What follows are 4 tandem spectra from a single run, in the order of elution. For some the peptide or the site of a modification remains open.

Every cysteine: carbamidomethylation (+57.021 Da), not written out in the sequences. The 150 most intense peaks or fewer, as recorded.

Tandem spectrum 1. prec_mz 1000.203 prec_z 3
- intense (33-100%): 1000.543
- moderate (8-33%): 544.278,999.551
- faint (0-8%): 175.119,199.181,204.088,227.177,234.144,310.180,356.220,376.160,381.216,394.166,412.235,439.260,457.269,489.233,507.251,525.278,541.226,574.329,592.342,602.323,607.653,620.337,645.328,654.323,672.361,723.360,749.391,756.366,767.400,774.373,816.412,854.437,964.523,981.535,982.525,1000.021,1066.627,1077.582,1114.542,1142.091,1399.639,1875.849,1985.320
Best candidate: not identified
Neutral mass: 2997.587 Da

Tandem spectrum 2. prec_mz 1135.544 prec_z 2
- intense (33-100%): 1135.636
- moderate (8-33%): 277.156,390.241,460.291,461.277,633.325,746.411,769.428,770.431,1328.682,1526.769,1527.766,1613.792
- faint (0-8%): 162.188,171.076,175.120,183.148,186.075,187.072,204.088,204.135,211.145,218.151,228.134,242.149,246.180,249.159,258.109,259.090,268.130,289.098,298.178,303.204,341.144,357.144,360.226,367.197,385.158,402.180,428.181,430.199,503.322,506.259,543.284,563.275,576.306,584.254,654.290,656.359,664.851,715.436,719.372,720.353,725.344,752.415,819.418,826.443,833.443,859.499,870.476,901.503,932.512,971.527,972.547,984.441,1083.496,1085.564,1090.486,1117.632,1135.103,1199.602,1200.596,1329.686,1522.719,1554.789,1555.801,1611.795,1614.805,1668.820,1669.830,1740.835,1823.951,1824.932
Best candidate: ELCQAGGPEPGSDAGEAGELVVK (probable, 90%)
Calculated monoisotopic mass: 2269.0532 Da | Protein match: Retinol dehydrogenase 14 (RDH14, A0A6J2FFS3) | Neutral mass: 2269.073 Da | Order not shown by the fragments: E1-A5, P8-E9, P10-D13, G15-E16, A17-V21, V22-K23
Marked peaks: 246.18 = y(2), 385.16 = b(3)-H2O, 584.25 = b(5)-H2O, 664.85 = y(14)++, 715.44 = y(7), 720.35 = y(15)-H2O++, 901.50 = y(9), 972.55 = y(10), 1328.68 = y(14), 1329.69 = y(14) M+1, 1554.79 = y(16), 1555.80 = y(16) M+1, 1611.80 = y(17), 1668.82 = y(18), 1669.83 = y(18) M+1
Apparently also in the isolation window: DAATSPISPTENNTTPPDALTR/2 at m/z 1135.05, with 175.12 = y(1), 187.07 = b(2), 258.11 = b(3), 460.29 = y(4), 769.43 = y(7), 870.48 = y(8), 971.53 = y(9), 1085.56 = y(10), 1199.60 = y(11), 1613.79 = y(15)

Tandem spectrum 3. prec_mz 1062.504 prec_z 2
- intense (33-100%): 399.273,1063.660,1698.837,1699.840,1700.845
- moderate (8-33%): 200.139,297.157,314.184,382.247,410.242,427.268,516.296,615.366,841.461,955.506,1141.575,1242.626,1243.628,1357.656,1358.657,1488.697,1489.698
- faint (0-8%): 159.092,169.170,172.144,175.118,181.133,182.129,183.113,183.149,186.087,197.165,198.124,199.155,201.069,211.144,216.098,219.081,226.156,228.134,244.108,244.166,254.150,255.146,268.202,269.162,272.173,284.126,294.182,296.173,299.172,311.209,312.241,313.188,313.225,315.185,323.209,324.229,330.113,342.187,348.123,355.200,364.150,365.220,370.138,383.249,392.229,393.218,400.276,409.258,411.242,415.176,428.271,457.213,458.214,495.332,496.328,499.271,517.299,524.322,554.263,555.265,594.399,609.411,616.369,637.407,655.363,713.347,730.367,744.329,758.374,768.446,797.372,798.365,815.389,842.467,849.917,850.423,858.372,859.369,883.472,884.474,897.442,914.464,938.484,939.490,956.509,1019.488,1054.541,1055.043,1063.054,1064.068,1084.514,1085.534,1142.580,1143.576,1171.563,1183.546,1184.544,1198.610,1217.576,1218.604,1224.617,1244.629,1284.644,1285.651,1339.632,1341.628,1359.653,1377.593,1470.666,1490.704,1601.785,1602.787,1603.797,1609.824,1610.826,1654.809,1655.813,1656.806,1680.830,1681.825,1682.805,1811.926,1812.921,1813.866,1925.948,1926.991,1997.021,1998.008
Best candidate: no peptide assigned
Neutral mass: 2122.993 Da
Part of the spectrum fits: KANIPIMDTGENPEVPFPR/2 at m/z 1063.05, with 175.12 = y(1), 200.14 = b(2), 272.17 = y(2), 314.18 = b(3), 427.27 = b(4), 516.30 = y(4), 524.32 = b(5), 615.37 = y(5), 637.41 = b(6), 768.45 = b(7), 841.46 = y(7), 883.47 = b(8), 1925.95 = y(17)

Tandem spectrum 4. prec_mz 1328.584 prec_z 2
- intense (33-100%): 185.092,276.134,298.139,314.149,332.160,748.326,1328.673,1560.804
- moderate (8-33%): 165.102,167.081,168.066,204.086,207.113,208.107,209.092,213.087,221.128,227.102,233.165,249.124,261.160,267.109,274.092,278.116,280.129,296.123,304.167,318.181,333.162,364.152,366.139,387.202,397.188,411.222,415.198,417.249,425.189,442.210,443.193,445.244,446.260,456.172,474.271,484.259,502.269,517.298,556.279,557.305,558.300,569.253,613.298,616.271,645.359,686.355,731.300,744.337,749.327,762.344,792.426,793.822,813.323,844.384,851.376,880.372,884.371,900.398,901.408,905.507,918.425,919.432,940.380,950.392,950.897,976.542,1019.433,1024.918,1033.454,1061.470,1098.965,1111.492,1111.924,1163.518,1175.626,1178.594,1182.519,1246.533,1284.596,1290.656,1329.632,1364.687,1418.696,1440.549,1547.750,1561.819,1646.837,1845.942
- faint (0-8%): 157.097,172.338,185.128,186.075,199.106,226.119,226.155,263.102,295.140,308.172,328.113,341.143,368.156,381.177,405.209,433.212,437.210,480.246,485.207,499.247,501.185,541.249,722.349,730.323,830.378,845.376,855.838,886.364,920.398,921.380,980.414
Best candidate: no peptide assigned
Neutral mass: 2655.153 Da

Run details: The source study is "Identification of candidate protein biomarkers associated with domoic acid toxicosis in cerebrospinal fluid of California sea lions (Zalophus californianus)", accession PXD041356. The analysed material came from Zalophus californianus. Sample details: material: cerebrospinal fluid; setting: stranded animals in rehabilitation, collected post-mortem. Protein cleavage by trypsin. Data were collected on Orbitrap Fusion Lumos.